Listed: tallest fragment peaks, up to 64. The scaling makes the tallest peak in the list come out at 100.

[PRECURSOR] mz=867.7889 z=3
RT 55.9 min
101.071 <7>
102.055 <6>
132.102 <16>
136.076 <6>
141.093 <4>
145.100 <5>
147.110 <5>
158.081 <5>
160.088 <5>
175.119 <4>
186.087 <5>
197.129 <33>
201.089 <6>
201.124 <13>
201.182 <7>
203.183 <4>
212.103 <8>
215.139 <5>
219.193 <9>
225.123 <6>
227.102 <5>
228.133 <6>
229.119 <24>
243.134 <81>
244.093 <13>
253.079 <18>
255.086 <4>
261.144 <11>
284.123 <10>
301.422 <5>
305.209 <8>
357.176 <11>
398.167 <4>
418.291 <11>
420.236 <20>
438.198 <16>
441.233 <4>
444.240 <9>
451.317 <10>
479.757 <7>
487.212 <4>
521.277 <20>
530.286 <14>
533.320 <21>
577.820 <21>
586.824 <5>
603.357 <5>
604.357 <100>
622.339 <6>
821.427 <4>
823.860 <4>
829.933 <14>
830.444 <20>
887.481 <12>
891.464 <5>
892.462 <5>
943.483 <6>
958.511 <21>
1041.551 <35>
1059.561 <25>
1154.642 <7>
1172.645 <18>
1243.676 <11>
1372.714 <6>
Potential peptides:
* [iTRAQ8plex]-DLAPEGATIAETNANLDQLVEL (prob. 99%)
Molecular formula: C105[13C]7H185N28[15N]O41
Calculated monoisotopic mass: 2600.3488 Da
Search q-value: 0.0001
From protein: Xylose isomerase (C7M84_007987, A0A3R7PJ76)
Location: 358-379
Peak assignments: {"101.071": "immonium Q", "102.055": "immonium E", "132.102": "y_1", "186.087": "NA internal", "197.129": "TI-H2O internal", "201.124": "LD-CO internal", "215.139": "TI internal", "227.102": "PE internal", "228.133": "NL internal", "229.119": "LD internal", "243.134": "y_2-H2O", "244.093": "DQ internal", "261.144": "y_2", "284.123": "PEG internal", "305.209": "intact tag", "357.176": "LDQ internal", "420.236": "b_1", "533.320": "b_2", "604.357": "b_3", "830.444": "b_5", "887.481": "b_6", "958.511": "b_7", "1041.551": "b_8-H2O", "1059.561": "b_8", "1154.642": "b_9-H2O", "1172.645": "b_9", "1243.676": "b_10", "1372.714": "b_11"}

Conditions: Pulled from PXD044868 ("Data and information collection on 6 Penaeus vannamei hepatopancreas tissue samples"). Derived from Penaeus vannamei. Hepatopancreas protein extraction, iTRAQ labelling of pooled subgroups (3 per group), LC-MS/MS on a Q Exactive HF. Recorded for this sample: material: hepatopancreas; treatment: white spot syndrome virus infection; time: 12 h post infection. Peptides were produced with trypsin as the protease. What were the spectra measured on? Q Exactive HF.